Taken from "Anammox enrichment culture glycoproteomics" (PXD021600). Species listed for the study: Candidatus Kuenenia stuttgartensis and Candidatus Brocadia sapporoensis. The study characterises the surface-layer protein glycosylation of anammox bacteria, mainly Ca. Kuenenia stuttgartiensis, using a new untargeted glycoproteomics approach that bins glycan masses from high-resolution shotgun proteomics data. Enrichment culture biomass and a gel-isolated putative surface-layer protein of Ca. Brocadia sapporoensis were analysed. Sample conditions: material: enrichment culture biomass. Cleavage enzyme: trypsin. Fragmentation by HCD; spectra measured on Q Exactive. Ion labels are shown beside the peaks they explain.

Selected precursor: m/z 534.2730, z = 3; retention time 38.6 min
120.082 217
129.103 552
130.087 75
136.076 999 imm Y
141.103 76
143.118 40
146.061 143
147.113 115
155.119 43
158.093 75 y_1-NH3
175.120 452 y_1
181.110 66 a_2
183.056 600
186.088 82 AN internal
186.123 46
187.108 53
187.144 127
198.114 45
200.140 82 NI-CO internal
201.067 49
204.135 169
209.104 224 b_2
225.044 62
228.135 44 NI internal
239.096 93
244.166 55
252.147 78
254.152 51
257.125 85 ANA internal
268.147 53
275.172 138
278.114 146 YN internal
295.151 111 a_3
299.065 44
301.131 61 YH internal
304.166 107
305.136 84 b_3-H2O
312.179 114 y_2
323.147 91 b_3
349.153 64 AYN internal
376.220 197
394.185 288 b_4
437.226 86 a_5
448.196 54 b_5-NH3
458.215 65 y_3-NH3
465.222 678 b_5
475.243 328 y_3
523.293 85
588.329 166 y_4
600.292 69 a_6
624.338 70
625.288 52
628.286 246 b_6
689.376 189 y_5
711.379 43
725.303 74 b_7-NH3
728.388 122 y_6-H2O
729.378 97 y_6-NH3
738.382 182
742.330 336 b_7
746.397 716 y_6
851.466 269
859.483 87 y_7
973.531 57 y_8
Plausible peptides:
#1 HANAAYNIGTIYHR - confident
Formula: C71H105N23O20 | Mass error: +4.1 ppm | Matched intensity: 62% | Bonds covered: 12 of 13 | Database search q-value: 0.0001